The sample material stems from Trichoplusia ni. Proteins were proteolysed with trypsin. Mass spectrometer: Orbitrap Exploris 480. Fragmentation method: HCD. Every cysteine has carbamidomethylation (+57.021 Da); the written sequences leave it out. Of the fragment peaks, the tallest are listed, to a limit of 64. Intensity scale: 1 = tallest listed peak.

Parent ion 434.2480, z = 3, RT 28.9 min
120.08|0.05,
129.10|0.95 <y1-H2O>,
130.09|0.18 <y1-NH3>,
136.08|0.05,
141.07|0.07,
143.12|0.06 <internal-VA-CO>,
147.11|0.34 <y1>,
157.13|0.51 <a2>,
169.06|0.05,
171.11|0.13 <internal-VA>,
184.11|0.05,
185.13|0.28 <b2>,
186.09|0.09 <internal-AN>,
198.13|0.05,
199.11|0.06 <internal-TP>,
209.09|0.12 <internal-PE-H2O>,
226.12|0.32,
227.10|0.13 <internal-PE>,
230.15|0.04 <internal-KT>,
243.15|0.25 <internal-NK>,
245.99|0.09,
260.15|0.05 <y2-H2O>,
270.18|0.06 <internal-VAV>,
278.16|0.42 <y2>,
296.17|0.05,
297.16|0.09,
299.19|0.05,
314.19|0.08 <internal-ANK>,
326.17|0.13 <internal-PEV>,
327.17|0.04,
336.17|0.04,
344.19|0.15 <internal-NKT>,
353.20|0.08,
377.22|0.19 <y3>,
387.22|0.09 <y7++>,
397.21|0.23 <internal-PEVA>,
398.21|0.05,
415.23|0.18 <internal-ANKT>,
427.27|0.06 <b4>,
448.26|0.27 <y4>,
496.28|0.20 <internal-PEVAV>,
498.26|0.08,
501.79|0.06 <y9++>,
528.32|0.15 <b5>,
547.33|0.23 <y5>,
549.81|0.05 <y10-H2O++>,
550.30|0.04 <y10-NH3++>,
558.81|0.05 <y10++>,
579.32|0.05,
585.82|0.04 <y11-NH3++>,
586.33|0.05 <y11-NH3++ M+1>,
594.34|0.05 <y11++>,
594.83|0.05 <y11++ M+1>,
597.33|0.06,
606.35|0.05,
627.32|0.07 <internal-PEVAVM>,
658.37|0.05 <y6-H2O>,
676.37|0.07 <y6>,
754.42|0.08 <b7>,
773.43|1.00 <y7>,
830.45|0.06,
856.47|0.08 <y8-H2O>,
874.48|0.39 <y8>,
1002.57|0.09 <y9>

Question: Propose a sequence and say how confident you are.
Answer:
1) LANKTPEVAVMK [0.99]

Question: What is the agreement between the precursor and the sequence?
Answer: m/z calculated: 434.2480. Resulting error: +0.1 ppm.

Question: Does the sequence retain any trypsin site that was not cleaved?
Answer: The count is 1, after K4.

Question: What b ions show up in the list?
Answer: b2, b4, b5 and b7.

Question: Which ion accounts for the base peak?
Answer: It is y7 at m/z 773.43: the last 7 residues (PEVAVMK), charge 1+.